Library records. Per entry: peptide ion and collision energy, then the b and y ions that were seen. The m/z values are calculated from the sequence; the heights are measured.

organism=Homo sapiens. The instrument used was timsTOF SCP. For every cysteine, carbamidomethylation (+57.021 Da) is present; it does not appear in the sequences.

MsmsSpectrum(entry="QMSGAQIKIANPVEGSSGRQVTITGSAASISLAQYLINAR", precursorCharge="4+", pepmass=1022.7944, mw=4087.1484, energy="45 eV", mz_array=[246.156,260.106,347.138,360.199,473.283,475.197,531.309,586.367,603.255,631.367,749.430,877.489,948.526,957.519,1020.518,1028.556,1061.610,1142.599,1148.642,1256.153], intensity_array=[86,66,9,63,97,24,81,80,39,100,63,65,71,10,67,47,35,18,34,28], ion=["y2","b2","b3","y3","y4","b5","y9++","y5","b6","y11++","y6","y7","y8","b9","b20++","b10","y9","b11","y10","b25++"])

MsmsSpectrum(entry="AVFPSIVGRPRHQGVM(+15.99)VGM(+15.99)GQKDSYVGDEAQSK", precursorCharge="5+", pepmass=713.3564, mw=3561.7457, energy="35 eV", mz_array=[318.181,362.203,433.241,562.283,663.812,677.310,714.419,723.410,734.332,756.352,833.400,996.463], intensity_array=[39,38,48,39,46,50,100,46,93,10,28,9], ion=["b3","y3","y4","y5","y12++","y6","b7","b13++","y7","y14++","y8","y9"])

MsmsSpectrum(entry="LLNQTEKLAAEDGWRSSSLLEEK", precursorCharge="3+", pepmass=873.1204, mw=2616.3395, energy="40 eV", mz_array=[276.155,316.187,341.218,405.198,469.277,518.282,524.785,570.325,631.366,646.336,692.359,703.849,785.399,805.430,827.462,839.408,863.450,895.950,959.997,993.998,1048.563,1050.540,1234.643,1326.690], intensity_array=[70,66,81,35,61,51,52,48,37,95,42,33,46,60,43,75,41,100,41,68,30,45,88,45], ion=["y2","y5++","b3","y3","b4","y4","y9++","b5","y5","y11++","b13++","y12++","b14++","y7","b7","y15++","b15++","y16++","y17++","b18++","y9","b19++","y10","b12"])